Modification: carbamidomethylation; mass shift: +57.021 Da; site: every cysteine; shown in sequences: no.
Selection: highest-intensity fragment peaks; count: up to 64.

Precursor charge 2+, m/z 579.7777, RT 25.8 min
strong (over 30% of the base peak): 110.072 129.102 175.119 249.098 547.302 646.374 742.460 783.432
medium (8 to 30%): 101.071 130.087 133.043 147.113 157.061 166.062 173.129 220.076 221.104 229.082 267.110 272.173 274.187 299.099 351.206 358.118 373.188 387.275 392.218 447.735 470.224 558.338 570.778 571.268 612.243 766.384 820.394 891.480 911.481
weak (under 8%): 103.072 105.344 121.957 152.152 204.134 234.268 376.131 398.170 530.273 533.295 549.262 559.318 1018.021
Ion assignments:
175.119	y(1)
274.187	y(2)
387.275	y(3)
547.302	y(4)
646.374	y(5)
783.432	y(6)
392.218	y(6)^2+
911.481	y(7)
376.131	b(3)
530.273	y(4)-NH3
447.735	y(7)-NH3^2+
358.118	b(3)-H2O
133.043	a(1)
220.076	a(2)
570.778	parent-H2O^2+
571.268	parent-NH3^2+
373.188	int. VCL
101.071	immonium Q
110.072	immonium H
Likeliest peptide: CSQHVCLVR, firm, 99%
Mods: only the fixed ones | Elemental formula: C46H79N17O14S2 | Theoretical neutral mass: 1157.5434 Da | Error: -2.2 ppm | Intensity explained: 57% | Bond coverage: 7 of 8 | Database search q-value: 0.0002 | Source protein: Tubulointerstitial nephritis antigen (TINAG, Q9UJW2) | Species: Homo sapiens | Residues the ladder does not order: C1-S2

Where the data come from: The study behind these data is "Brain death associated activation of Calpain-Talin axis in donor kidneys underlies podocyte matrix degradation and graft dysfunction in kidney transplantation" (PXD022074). In terms of species, the sample is from Homo sapiens. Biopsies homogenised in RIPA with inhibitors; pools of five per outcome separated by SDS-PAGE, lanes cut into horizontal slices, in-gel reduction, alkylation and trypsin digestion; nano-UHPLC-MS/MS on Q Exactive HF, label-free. Recorded for this sample: run type: fraction series; material: kidney cortex biopsy, pooled; fraction: gel slice 13. Peptides were generated by digestion with trypsin. Instrument for these spectra: Q Exactive HF.